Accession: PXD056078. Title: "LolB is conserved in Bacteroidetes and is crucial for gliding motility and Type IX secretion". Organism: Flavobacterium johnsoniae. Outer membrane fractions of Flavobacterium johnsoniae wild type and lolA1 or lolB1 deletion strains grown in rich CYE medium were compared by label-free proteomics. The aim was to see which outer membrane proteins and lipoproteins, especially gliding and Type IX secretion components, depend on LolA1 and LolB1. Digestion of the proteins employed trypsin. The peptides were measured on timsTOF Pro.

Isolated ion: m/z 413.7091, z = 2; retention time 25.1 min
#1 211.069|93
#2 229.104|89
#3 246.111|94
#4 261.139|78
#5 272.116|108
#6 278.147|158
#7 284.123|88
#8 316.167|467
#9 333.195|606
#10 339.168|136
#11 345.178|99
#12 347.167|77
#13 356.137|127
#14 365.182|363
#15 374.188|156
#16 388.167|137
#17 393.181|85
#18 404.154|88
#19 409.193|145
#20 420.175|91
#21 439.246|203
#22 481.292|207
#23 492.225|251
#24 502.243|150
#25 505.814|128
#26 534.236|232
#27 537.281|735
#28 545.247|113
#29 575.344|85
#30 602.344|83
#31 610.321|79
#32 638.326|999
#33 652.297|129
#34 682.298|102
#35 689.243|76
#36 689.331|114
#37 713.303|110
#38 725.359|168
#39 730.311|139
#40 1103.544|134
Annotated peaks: 333.195 y2; 537.281 y4; 638.326 y5; 725.359 y6; 316.167 y2-NH3; 492.225 internal TGFW
Top candidate: TSTGFWK
How sure: near certain
Calculated mass: 825.4021 Da
Share of listed intensity explained: 43%
Backbone bonds with an ion: 4 of 6
Measured neutral mass: 825.404 Da
Stretches of unproven order: G4-F5, W6-K7